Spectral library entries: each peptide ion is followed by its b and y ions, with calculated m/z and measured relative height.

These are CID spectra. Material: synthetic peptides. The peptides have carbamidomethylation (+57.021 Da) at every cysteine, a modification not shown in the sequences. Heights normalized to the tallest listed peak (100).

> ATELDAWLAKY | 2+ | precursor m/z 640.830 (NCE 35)
182.081 8 y1
302.135 5 b3
310.176 45 y2
340.692 1 y5 2+
376.211 1 y6 2+
381.213 18 y3
415.219 10 b4
433.724 1 y7 2+
490.266 3 y8 2+
494.297 24 y4
530.246 13 b5
550.293 99 b10 2+
554.787 8 y9 2+
601.283 35 b6
605.311 10 y10 2+
680.377 11 y5
751.414 11 y6
787.362 38 b7
866.441 18 y7
900.446 28 b8
971.483 100 b9
979.525 12 y8
1099.578 67 b10
1108.567 11 y9

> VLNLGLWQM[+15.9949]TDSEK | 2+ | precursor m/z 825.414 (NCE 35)
276.155 1 y2
327.203 17 b3
363.187 9 y3
427.682 1 y7 2+
440.287 9 b4
478.214 9 y4
497.308 7 b5
520.721 1 y8 2+
577.263 1 y9 2+
579.262 16 y5
605.774 3 y10 2+
610.392 15 b6
662.316 11 y11 2+
719.338 48 y12 2+
726.297 27 y6
775.880 8 y13 2+
796.472 15 b7
854.356 51 y7
924.530 7 b8
1040.435 100 y8
1071.566 5 b9
1153.519 23 y9
1172.613 4 b10
1210.541 75 y10
1287.640 8 b11
1323.625 14 y11
1374.672 3 b12
1437.668 7 y12
1503.715 5 b13
1550.752 1 y13

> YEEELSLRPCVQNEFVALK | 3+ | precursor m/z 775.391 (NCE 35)
260.197 1 y2
289.189 1 y5 2+
293.113 10 b2
331.234 1 y3
422.156 4 b3
430.302 1 y4
510.753 6 b8 2+
524.295 1 y9 2+
551.198 6 b4
559.280 1 b9 2+
577.371 2 y5
604.311 1 y10 2+
639.295 1 b10 2+
652.837 28 y11 2+
664.282 7 b5
688.829 1 b11 2+
706.413 1 y6
730.888 37 y12 2+
751.314 4 b6
787.430 26 y13 2+
809.880 1 b13 2+
820.456 3 y7
830.946 76 y14 2+
864.399 3 b7
874.401 1 b14 2+
887.488 40 y15 2+
948.515 3 y8
952.009 29 y16 2+
997.470 2 b16 2+
1016.530 100 y17 2+
1020.500 12 b8
1047.583 1 y9
1081.052 4 y18 2+
1089.530 1 b18 2+
1117.552 1 b9
1207.614 1 y10
1277.583 1 b10
1304.667 7 y11
1376.651 1 b11
1573.852 1 y13
1773.968 1 y15

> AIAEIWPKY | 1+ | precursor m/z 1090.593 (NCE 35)
310.176 3 y2
385.208 10 b4
407.229 25 y3
498.292 12 b5
593.308 27 y4
684.372 37 b6
706.392 10 y5
781.424 62 b7
835.435 4 y6
906.472 6 y7
909.519 100 b8
1019.556 1 y8

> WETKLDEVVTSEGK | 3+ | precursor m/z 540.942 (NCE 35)
204.134 7 y2
261.132 3 y5 2+
273.140 1 b4 2+
310.666 17 y6 2+
316.129 10 b2
329.682 1 b5 2+
333.177 2 y3
360.200 3 y7 2+
387.195 5 b6 2+
417.177 5 b3
420.209 21 y4
424.722 1 y8 2+
451.716 8 b7 2+
482.235 2 y9 2+
501.251 34 b8 2+
521.257 100 y5
545.272 1 b4
550.785 4 b9 2+
601.309 8 b10 2+
620.325 72 y6
653.348 68 y12 2+
658.356 2 b5
717.870 33 y13 2+
719.393 15 y7
773.383 5 b6
848.436 7 y8
902.425 17 b7
963.463 2 y9
1001.494 25 b8
1076.547 1 y10
1100.562 3 b9
1204.642 1 y11

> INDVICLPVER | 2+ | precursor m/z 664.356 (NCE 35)
228.134 6 b2
304.162 2 y2
307.187 1 y5 2+
343.161 24 b3
387.202 2 y6 2+
403.230 1 y3
442.230 36 b4
443.744 9 y7 2+
493.279 1 y8 2+
500.283 65 y4
550.792 2 y9 2+
555.314 26 b5
607.814 3 y10 2+
613.367 30 y5
715.344 13 b6
773.397 100 y6
828.428 24 b7
886.482 92 y7
925.481 1 b8
985.550 13 y8
1024.550 2 b9
1100.577 19 y9
1153.592 3 b10
1214.620 1 y10